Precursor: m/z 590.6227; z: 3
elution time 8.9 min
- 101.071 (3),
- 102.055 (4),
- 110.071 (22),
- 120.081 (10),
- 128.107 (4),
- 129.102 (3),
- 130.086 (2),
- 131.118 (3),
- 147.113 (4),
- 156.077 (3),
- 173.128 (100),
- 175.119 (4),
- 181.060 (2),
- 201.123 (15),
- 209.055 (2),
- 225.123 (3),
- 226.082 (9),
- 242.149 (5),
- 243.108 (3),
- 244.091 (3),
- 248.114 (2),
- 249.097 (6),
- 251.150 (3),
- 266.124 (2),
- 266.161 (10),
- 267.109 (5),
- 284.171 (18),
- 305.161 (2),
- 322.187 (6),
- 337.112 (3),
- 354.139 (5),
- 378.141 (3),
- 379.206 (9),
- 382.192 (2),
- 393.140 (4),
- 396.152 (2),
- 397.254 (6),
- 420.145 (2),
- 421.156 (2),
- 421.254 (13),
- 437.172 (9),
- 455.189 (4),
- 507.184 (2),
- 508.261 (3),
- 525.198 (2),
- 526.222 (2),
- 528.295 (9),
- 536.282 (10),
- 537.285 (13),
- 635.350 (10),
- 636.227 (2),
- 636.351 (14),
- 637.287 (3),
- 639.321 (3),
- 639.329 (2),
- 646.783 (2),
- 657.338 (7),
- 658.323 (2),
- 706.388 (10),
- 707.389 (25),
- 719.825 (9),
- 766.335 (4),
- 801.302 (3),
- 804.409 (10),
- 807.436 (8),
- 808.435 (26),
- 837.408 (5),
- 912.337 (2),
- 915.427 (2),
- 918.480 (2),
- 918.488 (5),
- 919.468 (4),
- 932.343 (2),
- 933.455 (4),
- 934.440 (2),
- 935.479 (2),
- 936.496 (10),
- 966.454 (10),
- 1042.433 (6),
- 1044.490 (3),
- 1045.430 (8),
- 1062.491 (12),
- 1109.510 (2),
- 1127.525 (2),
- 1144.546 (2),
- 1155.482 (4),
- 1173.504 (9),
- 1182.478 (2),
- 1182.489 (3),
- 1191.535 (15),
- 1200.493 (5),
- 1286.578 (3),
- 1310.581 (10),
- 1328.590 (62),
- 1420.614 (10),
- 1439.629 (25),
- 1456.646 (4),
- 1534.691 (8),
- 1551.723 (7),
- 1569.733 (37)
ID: SIIQHEEEFEMLHK [0.99]
Modified residues: none | Calculated monoisotopic mass: 1768.8454 Da | Explained intensity: 59% | Bonds covered: 12 of 13
Fragment matches: 101.071 Imm-Q; 102.055 Imm-E; 110.071 Imm-H; 120.081 Imm-F; 129.102 y1-H2O; 130.086 y1-NH3; 147.113 y1; 173.128 a2; 201.123 b2; 242.149 IQ internal; 249.097 HE-H2O internal; 251.150 LH internal; 266.124 QH internal; 266.161 y2-H2O; 267.109 HE internal; 284.171 y2; 378.141 HEE-H2O internal; 379.206 IQH internal; 382.192 MLH internal; 396.152 HEE internal; 397.254 y3; 528.295 y4; 639.329 y5-H2O; 657.338 y5; 719.825 y11-H2O^2+; 804.409 y6; 837.408 b7; 933.455 y7; 966.454 b8; 1044.490 y8-H2O; 1062.491 y8; 1191.535 y9; 1310.581 y10-H2O; 1328.590 y10; 1439.629 y11-NH3; 1456.646 y11; 1551.723 y12-H2O; 1569.733 y12

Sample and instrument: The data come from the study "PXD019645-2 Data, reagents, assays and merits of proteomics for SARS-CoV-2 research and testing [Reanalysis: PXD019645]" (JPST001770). Cleavage enzyme: trypsin. Spectra from Orbitrap Fusion Lumos.